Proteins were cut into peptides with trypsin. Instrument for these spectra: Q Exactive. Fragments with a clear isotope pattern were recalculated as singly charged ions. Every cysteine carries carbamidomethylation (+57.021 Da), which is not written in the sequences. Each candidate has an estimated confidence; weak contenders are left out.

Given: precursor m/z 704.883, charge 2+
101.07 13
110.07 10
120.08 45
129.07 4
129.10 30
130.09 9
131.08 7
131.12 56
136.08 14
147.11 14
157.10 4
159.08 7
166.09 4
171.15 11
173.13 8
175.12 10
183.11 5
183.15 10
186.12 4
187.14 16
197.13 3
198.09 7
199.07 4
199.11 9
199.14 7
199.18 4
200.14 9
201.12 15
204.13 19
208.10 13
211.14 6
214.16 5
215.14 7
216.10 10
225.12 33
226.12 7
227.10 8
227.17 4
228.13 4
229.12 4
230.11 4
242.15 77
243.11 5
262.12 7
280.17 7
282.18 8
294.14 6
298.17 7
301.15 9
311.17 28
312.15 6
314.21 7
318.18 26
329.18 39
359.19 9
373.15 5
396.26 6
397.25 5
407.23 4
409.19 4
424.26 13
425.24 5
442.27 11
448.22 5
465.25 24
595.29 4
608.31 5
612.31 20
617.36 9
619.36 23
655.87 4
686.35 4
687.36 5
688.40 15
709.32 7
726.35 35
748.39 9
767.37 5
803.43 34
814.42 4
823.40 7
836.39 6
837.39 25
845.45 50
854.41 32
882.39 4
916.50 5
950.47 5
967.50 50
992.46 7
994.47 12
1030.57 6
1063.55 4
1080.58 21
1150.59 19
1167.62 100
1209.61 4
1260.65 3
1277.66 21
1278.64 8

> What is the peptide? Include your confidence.
IQSLLQNFFNGK
Est. probability: 99%

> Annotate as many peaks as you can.
y10 (1167.62) | b2 (242.15) | y8 (967.50) | F immonium (120.08) | b3 (329.18) | y6 (726.35) | b2-17 (225.12) | y7 (854.41) | y1-18 (129.10) | b3-18 (311.17) | y3 (318.18) | y7-17 (837.39) | y4 (465.25) | y9 (1080.58) | y11-18 (1277.66) | y5 (612.31) | y2 (204.13) | y10-17 (1150.59) | internal-SL (201.12) | y1 (147.11) | Q immonium (101.07) | b4-18 (424.26) | b4 (442.27) | internal-QS (216.10) | y3-17 (301.15) | y1-17 (130.09) | y11-17 (1278.64) | internal-SL-28 (173.13) | internal-SLL (314.21) | internal-QS-18 (198.09) | internal-NF (262.12) | y6-17 (709.32) | b3-17 (312.15) | internal-SL-18 (183.11) | y4-17 (448.22) | a2 (214.16) | b4-17 (425.24) | y8-17 (950.47) | internal-QN (243.11) | y5-17 (595.29) | internal-NFF (409.19) | y2-18 (186.12) | internal-LL-28 (199.18) | internal-LL (227.17)

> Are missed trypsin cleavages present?
No missed cleavages.

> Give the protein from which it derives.
Heat shock protein 70 (NEMVEDRAFT_v1g195315, A7T144), residues 347 to 358.

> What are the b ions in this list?
b2, b3 and b4.

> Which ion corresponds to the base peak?
The peak at m/z 1167.62 is assigned to y10, which represents the last 10 residues (SLLQNFFNGK), charge 1+.